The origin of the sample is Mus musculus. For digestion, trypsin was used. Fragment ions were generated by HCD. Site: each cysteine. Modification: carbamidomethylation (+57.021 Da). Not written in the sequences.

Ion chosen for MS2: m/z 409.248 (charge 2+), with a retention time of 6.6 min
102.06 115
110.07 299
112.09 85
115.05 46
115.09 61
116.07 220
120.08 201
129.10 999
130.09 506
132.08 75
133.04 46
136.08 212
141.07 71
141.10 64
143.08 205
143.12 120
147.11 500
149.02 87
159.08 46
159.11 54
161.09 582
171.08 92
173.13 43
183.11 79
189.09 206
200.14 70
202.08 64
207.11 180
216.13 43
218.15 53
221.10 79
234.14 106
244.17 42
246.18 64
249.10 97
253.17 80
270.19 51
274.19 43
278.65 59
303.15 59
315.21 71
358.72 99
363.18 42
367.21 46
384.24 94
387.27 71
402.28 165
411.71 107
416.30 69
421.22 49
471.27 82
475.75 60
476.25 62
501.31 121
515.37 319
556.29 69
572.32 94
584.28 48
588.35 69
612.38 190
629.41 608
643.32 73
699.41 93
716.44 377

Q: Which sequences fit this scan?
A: TSNLRVK
P(correct): 99%

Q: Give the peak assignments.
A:
- 147.11: y1
- 246.18: y2
- 402.28: y3
- 515.37: y4
- 629.41: y5
- 315.21: y5(2+)
- 716.44: y6
- 358.72: y6(2+)
- 189.09: b2
- 572.32: b5
- 129.10: y1-18
- 130.09: y1-17
- 612.38: y5-17
- 699.41: y6-17
- 171.08: b2-18
- 161.09: a2
- 202.08: int. SN
- 270.19: int. LR
- 384.24: int. NLR
- 471.27: int. SNLR
- 112.09: imm R-17

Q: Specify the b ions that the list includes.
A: b2 and b5.

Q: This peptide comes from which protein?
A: Structural maintenance of chromosomes protein 1A (Smc1a, Q9CU62), residues 53 to 59.